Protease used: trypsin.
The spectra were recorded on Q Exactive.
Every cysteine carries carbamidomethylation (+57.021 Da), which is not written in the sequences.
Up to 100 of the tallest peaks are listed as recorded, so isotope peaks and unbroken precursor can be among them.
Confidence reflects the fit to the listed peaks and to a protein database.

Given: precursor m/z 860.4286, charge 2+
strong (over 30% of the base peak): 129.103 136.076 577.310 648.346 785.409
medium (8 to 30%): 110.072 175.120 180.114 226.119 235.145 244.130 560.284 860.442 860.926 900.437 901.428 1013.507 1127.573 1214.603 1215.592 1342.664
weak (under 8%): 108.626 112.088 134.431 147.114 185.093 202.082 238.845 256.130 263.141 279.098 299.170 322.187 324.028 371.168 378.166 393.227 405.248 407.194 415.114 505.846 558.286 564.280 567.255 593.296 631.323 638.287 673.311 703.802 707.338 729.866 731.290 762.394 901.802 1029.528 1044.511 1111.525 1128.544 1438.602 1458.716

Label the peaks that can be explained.
175.120: y1 +R, 322.187: y2 +F, 393.227: y3 +A, 577.310: y5 +PS, 648.346: y6 +A, 785.409: y7 +H, 900.437: y8 +D, 1013.507: y9 +I, 1127.573: y10 +N, 564.280: y10(2+), 1214.603: y11 +S, 263.141: b2 +VY, 378.166: b3 +D, 593.296: b5 +KS, 707.338: b6 +N, 560.284: y5-NH3, 631.323: y6-NH3, 235.145: a2, 185.093: PS internal, 202.082: SN internal, 244.130: DK internal, 256.130: APS internal, 279.098: YD internal, 407.194: YDK internal, 110.072: H immonium, 112.088: R-NH3 immonium, 136.076: Y immonium

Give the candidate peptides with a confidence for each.
VYDKSNIDHAPSAFR
Match confidence: 0.99